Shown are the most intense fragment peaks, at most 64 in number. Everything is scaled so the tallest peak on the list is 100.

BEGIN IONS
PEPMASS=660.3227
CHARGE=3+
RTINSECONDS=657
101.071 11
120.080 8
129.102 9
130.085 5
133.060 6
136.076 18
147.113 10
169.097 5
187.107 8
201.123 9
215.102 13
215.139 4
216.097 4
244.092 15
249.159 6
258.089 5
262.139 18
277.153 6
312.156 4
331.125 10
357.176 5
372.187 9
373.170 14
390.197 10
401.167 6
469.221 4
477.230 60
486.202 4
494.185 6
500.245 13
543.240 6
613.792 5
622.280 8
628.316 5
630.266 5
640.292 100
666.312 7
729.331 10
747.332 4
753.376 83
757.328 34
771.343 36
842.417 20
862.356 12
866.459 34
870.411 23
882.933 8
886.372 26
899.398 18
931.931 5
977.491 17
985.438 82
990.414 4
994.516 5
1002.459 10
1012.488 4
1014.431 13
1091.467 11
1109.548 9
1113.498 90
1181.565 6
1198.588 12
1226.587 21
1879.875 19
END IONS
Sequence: VDERPC[Carbamidomethyl]IDQLLYSQDK
ID confidence: 0.99
PTMs: carbamidomethylation on C6; Chemical formula: C84H135N23O30S; Calculated mass: 1977.9466 Da; Mass error: -0.2 ppm; Intensity explained: 80%; Bond coverage: 13 of 15; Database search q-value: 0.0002; Measured neutral mass: 1977.946 Da; Order taken from the database: E3-R4, P5-C6
Peaks accounted for:
101.071: imm Q
129.102: y1-H2O
130.085: y1-NH3
136.076: imm Y
147.113: y1
187.107: a2
215.102: b2
216.097: int SQ
244.092: int DQ
249.159: int LY-CO
258.089: int PC[Carbamidomethyl]
262.139: y2
277.153: int LY
331.125: int SQD
357.176: int IDQ
372.187: y3-H2O
373.170: y3-NH3
390.197: y3
477.230: y4
486.202: int PC[Carbamidomethyl]ID
494.185: int YSQD
500.245: b4
613.792: b10++
622.280: y5-H2O
640.292: y5
729.331: a6
753.376: y6
757.328: b6
842.417: a7
866.459: y7
870.411: b7
882.933: y14++
931.931: y15-NH3++
977.491: y8-NH3
985.438: b8
994.516: y8
1109.548: y9
1113.498: b9
1198.588: a10
1226.587: b10
1879.875: y15

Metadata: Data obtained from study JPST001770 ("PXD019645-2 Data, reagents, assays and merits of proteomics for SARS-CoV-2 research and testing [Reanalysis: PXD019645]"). Peptides were generated by digestion with trypsin. What were the spectra measured on? Orbitrap Fusion Lumos.